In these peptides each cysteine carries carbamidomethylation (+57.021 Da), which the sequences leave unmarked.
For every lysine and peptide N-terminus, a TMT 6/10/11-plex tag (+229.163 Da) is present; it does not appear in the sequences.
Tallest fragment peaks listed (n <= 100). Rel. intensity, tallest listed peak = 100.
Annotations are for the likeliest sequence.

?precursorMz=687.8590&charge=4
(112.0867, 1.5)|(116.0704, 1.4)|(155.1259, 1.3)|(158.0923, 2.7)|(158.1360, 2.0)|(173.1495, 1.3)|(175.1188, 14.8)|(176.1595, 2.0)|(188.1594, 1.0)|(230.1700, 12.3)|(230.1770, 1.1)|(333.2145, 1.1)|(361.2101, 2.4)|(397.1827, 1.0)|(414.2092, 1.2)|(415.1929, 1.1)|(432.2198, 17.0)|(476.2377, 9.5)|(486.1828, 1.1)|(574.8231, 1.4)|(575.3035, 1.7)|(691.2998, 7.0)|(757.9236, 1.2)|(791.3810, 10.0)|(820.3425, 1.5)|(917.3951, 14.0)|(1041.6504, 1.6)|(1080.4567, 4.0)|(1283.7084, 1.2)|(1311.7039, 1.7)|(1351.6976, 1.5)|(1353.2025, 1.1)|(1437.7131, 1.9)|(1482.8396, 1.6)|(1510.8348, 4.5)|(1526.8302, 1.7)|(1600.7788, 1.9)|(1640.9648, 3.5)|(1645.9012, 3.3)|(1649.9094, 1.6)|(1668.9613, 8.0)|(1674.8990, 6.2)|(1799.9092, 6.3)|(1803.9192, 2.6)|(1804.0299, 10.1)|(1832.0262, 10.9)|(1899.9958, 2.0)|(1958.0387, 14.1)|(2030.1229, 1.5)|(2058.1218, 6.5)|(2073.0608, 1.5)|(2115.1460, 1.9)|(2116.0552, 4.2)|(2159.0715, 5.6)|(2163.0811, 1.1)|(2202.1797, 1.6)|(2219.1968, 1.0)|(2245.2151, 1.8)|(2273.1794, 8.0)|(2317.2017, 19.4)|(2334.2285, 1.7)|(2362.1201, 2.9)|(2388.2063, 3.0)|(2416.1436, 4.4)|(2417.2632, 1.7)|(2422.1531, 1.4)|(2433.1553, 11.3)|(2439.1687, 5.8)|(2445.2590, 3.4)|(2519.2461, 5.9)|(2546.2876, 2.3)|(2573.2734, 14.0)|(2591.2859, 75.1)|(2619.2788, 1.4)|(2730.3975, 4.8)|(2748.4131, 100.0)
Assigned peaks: 175.1188 is y1 | 432.2198 is y3 | 691.2998 is y6 | 820.3425 is y7 | 917.3951 is y8 | 1080.4567 is y9 | 1437.7131 is y10 | 1600.7788 is y11 | 1958.0387 is y12 | 2073.0608 is y13 | 2273.1794 is y15 | 2388.2063 is y16 | 361.2101 is b1 | 476.2377 is b2 | 575.3035 is b3 | 791.3810 is b5 | 574.8231 is b6^2 | 1311.7039 is b7 | 1668.9613 is b8 | 1832.0262 is b9 | 2058.1218 is b11 | 2115.1460 is b12 | 2202.1797 is b13 | 2317.2017 is b14 | 2445.2590 is b15 | 158.0923 is y1-17 | 414.2092 is y3-18 | 415.1929 is y3-17 | 333.2145 is a1 | 1283.7084 is a7 | 1640.9648 is a8 | 1804.0299 is a9 | 2030.1229 is a11 | 2417.2632 is a15 | 2748.4131 is precursor | 486.1828 is int PEGSD | 1041.6504 is int KYKY | 112.0867 is Imm-R-17 | 230.1700 is tag ion
Best candidate: MDVTDKYKYPEGSDQER (firm, 99%)
Molecular formula: C111[13C]12H193N26[15N]3O39S; Error: +0.9 ppm; Backbone bonds with an ion: 16 of 16; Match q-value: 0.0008

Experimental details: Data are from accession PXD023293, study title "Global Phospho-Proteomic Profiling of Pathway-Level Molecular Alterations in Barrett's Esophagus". The sample comes from Homo sapiens. Sample details: material: esophageal biopsy; multiplexed: Barrett's esophagus, paired adjacent normal and non-Barrett's control biopsies. Proteins were subjected to digestion with trypsin. Tandem mass spectra were obtained on Q Exactive HF-X. Note that fragments of known charge are reported as if singly charged.